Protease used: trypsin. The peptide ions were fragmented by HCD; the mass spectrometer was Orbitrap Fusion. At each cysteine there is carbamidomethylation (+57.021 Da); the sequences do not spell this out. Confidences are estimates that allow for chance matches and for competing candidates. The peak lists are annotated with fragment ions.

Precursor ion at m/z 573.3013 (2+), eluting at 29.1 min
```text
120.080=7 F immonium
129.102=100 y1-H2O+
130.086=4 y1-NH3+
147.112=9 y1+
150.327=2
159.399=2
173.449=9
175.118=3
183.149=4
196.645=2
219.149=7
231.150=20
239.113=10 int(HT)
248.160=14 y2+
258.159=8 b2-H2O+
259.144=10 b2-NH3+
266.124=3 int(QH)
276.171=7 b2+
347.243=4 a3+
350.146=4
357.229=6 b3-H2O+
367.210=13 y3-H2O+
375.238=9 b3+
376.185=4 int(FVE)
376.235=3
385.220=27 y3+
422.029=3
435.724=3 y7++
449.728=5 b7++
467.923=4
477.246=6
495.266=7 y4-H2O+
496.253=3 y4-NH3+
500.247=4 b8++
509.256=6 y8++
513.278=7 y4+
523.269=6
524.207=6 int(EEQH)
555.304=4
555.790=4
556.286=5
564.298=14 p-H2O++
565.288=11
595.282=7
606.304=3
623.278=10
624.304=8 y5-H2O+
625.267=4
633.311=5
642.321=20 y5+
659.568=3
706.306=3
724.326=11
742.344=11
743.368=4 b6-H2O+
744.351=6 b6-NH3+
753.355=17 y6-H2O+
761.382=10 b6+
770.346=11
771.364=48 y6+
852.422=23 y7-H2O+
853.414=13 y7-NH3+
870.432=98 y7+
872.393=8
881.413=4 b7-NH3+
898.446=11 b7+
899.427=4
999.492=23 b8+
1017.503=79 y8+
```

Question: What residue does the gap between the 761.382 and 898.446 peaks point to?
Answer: The observed gap, 137.064, agrees with the residue mass of histidine (H), 137.059.

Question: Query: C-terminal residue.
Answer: It is lysine (K).

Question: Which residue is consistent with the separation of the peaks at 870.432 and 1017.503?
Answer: The gap is 147.071, which matches phenylalanine (F), residue mass 147.068.

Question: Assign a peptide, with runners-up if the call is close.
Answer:
  KFVEEQHTK, 0.99

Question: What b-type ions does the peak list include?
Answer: b2, b3, b6, b7 and b8.

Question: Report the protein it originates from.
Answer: Synapse-associated protein 1 (SYAP1, Q96A49), residues 110 to 118.

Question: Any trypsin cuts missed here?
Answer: 1 (after K1).